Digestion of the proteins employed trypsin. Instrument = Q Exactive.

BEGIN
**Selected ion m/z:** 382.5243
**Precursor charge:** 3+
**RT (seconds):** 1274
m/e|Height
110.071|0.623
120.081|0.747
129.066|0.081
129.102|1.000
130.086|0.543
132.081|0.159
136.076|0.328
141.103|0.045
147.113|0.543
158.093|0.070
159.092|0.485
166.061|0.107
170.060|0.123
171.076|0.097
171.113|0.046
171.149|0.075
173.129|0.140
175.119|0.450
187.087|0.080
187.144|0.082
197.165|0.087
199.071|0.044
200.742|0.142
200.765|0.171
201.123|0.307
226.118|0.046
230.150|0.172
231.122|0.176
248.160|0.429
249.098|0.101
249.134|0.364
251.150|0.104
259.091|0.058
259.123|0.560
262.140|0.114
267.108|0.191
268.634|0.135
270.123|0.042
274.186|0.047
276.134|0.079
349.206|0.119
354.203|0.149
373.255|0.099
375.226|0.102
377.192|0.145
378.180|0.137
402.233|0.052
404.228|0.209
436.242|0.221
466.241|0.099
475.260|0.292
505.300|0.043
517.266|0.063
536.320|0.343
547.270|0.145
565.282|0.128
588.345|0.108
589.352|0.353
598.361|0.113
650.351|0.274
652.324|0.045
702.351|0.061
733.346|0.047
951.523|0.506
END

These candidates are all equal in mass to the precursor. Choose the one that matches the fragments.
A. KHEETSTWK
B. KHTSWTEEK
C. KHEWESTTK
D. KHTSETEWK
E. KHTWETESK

C, that is, KHEWESTTK. How many b and y ions match? 1 for A, 1 for B, 5 for C, 1 for D and 1 for E.

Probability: 99%
Identified fragments: [(110.071, "Imm-H"), (129.102, "y1-18"), (130.086, "y1-17"), (147.113, "y1"), (159.092, "Imm-W"), (230.150, "y2-18"), (248.160, "y2"), (249.134, "b2-17"), (349.206, "y3"), (377.192, "b3-18"), (378.180, "b3-17"), (436.242, "y4"), (547.270, "y5-18"), (565.282, "y5"), (733.346, "y6-18")]